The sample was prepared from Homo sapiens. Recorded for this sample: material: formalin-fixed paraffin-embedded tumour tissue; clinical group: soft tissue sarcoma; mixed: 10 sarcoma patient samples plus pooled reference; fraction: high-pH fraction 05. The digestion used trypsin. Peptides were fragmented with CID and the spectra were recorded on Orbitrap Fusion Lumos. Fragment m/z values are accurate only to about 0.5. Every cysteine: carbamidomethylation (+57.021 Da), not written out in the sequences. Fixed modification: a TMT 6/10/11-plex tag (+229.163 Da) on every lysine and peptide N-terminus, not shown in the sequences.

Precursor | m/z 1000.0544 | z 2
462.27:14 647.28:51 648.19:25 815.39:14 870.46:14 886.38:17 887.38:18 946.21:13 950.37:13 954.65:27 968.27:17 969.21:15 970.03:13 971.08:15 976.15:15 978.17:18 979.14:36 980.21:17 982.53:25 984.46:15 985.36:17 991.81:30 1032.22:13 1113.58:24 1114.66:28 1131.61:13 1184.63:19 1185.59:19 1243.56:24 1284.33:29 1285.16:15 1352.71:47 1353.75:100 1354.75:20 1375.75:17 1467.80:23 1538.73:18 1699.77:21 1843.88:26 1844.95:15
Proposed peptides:
1. ACAN(deam)PAAGSVILLENLR, fairly confident, 90%
Formula: C83[13C]4H148N23[15N]O27S
Theoretical neutral mass: 1998.0771 Da
Intensity explained: 31%
Backbone bonds with an ion: 6 of 16
Source protein: Phosphoglycerate kinase 1 (PGK1, P00558)
Protein's organism: Homo sapiens
What each peak is:
- b4, 647.28
- b4 M+1, 648.19
- b6, 815.39
- y7, 870.46
- b7, 886.38
- prec-NH3 2+, 991.81
- y10, 1113.58
- y11, 1184.63
- y13, 1352.71
- y14, 1467.80
- y15, 1538.73